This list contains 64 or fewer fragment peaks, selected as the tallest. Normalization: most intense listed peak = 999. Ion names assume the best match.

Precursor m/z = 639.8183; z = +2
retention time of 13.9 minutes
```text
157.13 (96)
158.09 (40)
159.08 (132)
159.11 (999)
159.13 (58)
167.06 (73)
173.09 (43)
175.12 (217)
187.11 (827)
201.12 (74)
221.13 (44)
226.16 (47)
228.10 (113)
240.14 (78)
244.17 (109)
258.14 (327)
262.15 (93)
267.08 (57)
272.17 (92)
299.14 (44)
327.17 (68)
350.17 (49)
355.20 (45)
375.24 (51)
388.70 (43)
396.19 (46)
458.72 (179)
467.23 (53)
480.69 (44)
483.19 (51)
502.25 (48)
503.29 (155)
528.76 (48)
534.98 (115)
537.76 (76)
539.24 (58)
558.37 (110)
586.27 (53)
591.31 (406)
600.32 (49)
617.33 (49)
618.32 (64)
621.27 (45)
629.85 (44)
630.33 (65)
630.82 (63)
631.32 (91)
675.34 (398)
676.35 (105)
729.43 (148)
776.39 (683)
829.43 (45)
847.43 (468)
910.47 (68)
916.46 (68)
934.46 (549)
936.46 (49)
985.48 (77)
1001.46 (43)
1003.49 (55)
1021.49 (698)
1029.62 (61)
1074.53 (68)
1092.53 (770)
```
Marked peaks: {"175.12": "y1 +R", "262.15": "y2 +S", "375.24": "y3 +I", "503.29": "y4 +Q", "618.32": "y5 +D", "675.34": "y6 +G", "776.39": "y7 +T", "388.70": "y7++", "847.43": "y8 +A", "934.46": "y9 +S", "1021.49": "y10 +S", "1092.53": "y11 +A", "187.11": "b2 +SV", "258.14": "b3 +A", "158.09": "y1-NH3", "458.72": "y9-H2O++", "1003.49": "y10-H2O", "502.25": "y10-H2O++", "537.76": "y11-H2O++", "240.14": "b3-H2O", "327.17": "b4-H2O", "159.11": "a2", "630.82": "p-H2O++", "159.08": "internal AS", "173.09": "internal AT", "201.12": "internal IS"}
Sequence: SVASSATGDQISR (confidence 0.99)
Modified residues: none | Calculated monoisotopic mass: 1277.6212 Da | Precursor mass error: +0.7 ppm | Explained intensity: 71% | Bonds covered: 11 of 12 | Source protein: Non-specific lipid-transfer protein (LOC104221507, A0A1U7VWW4) | Protein positions: 83-95 | Residues whose order the peaks leave open: S1-V2

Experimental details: The biological source of the sample is Nicotiana benthamiana. Experimental condition: material: leaf. The protein sample was treated with trypsin for digestion. Fragmentation: HCD; instrument: Q Exactive.